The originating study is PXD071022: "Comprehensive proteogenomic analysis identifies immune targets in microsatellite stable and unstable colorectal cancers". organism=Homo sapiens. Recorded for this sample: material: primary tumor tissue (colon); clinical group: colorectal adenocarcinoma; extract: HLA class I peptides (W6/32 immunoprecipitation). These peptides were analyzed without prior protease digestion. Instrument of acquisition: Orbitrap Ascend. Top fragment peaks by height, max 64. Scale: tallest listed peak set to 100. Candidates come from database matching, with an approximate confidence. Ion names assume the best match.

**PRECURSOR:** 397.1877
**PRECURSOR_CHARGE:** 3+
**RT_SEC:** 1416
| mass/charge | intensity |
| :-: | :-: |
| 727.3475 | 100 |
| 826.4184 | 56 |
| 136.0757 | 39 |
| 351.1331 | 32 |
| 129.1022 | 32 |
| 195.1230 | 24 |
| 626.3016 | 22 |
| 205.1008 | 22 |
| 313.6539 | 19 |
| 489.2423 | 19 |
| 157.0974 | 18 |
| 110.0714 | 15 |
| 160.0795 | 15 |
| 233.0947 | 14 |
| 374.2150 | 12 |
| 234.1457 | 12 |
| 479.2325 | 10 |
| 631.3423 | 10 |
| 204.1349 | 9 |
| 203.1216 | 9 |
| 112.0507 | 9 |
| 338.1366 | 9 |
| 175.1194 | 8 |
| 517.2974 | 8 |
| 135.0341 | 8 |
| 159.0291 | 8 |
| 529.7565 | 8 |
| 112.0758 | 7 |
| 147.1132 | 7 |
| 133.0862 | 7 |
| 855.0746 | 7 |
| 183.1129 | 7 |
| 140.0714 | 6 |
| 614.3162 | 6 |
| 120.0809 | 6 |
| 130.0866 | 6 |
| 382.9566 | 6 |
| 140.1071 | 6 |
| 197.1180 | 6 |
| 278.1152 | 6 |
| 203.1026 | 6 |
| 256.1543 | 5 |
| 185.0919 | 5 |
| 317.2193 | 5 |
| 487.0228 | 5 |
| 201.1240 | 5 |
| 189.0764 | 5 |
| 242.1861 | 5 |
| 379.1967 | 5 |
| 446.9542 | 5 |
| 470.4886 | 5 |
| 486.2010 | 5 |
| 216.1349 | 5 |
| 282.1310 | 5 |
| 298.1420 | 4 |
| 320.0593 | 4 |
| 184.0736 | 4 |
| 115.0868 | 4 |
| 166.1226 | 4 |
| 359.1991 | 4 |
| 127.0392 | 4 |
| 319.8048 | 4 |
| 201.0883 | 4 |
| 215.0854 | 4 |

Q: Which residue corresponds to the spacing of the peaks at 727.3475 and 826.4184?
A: Difference 99.0709, in line with valine (V) (residue mass 99.0684).

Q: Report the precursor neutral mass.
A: 1188.541 Da [(m/z − 1.00728) × 3].

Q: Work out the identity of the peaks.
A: 175.1194 [y1+ +R], 374.2150 [y3+ +QA], 489.2423 [y4+ +D], 626.3016 [y5+ +H], 313.6539 [y5++], 727.3475 [y6+ +T], 826.4184 [y7+ +V], 479.2325 [y8++ +M], 529.7565 [y9++ +T], 233.0947 [b2+ +MT], 215.0854 [b2-H2O+], 205.1008 [a2+], 183.1129 [int. VT-H2O], 201.1240 [int. VT], 110.0714 [imm(H)]

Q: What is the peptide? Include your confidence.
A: MTMVTHDQAR (confident)

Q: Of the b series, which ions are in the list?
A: b2.

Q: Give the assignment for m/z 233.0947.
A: The peak at m/z 233.0947 is the ion b2+, which here means the first 2 residues (MT), charge 1+.

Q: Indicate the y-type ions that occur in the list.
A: y1, y3, y4, y5, y6, y7, y8 and y9.